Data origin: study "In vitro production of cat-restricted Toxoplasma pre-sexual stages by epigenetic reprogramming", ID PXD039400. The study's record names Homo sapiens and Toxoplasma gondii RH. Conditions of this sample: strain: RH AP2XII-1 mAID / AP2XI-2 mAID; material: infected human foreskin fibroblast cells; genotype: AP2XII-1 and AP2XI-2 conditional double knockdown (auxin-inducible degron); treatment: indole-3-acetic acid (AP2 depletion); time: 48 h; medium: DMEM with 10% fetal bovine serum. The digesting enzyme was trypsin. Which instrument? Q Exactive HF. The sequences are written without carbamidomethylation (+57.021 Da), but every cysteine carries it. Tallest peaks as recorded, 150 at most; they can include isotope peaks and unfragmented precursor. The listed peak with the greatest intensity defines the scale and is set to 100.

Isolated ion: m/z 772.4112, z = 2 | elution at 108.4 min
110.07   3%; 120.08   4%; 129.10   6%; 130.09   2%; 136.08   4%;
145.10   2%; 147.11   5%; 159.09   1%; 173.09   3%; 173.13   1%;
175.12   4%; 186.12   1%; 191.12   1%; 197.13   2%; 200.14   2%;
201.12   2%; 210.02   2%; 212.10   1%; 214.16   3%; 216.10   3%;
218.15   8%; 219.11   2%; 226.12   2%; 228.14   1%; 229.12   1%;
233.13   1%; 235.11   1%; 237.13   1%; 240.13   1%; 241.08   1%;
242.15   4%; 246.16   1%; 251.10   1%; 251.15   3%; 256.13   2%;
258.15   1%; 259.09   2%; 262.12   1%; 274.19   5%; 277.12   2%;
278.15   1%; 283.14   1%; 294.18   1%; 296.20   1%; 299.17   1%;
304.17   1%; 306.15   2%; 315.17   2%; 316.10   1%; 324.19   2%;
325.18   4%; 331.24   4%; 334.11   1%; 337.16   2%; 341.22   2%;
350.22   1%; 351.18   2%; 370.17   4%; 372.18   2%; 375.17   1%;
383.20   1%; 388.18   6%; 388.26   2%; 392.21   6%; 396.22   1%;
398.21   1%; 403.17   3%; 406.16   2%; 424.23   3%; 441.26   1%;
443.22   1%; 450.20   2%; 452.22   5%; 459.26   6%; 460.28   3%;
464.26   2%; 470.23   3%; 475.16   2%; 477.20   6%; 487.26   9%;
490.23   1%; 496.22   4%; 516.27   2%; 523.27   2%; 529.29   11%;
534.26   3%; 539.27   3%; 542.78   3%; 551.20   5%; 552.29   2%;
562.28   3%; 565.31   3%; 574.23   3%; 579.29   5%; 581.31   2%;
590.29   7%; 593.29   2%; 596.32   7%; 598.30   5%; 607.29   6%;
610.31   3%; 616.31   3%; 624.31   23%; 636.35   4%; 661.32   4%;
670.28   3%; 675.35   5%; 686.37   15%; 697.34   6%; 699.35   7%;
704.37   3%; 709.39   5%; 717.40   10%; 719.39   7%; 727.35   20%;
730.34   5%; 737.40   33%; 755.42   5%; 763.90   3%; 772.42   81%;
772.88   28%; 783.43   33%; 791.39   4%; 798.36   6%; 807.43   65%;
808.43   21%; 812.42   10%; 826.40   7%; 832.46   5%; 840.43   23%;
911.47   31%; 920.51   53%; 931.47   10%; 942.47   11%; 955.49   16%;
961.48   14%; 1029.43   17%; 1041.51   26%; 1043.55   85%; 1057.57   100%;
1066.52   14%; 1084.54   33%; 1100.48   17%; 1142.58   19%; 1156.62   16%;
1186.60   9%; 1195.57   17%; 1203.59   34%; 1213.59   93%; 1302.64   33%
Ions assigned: 110.07: immonium H, 120.08: immonium F, 129.10: y(1)-H2O, 130.09: y(1)-NH3, 145.10: a(2), 147.11: y(1), 173.09: b(2), 191.12: internal-AF-CO, 200.14: y(2)-H2O, 201.12: y(2)-NH3, 216.10: internal-TN, 218.15: y(2), 219.11: internal-AF, 237.13: internal-VH, 241.08: internal-EE-H2O, 251.15: internal-HL, 256.13: b(3)-H2O, 259.09: internal-EE, 277.12: internal-FE, 315.17: internal-TNV, 331.24: y(3), 350.22: internal-VHL, 351.18: internal-NVH, 370.17: b(4)-H2O, 372.18: internal-EEI, 388.18: b(4), 406.16: internal-FEE, 459.26: a(5), 460.28: y(4), 464.26: internal-NVHL, 470.23: b(5)-NH3, 477.20: internal-AFEE, 487.26: b(5), 529.29: y(9)²⁺, 534.26: b(10)-NH3²⁺, 542.78: b(10)²⁺, 596.32: a(6), 598.30: b(11)-H2O²⁺, 607.29: b(11)²⁺, 624.31: b(6), 686.37: y(12)²⁺, 699.35: b(13)²⁺, 719.39: b(7)-H2O, 737.40: b(7), 763.90: parent-NH3²⁺, 772.42: parent²⁺, 807.43: y(7), 808.43: y(7) isotope, 920.51: y(8), 955.49: b(9), 1057.57: y(9), 1066.52: b(10)-H2O, 1084.54: b(10), 1156.62: y(10), 1195.57: b(11)-H2O, 1213.59: b(11)
Matches:
#1 TATNVHLAFEEIAK: confident
Mods: none | Matched intensity: 54% | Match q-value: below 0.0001 | Neutral mass: 1542.808 Da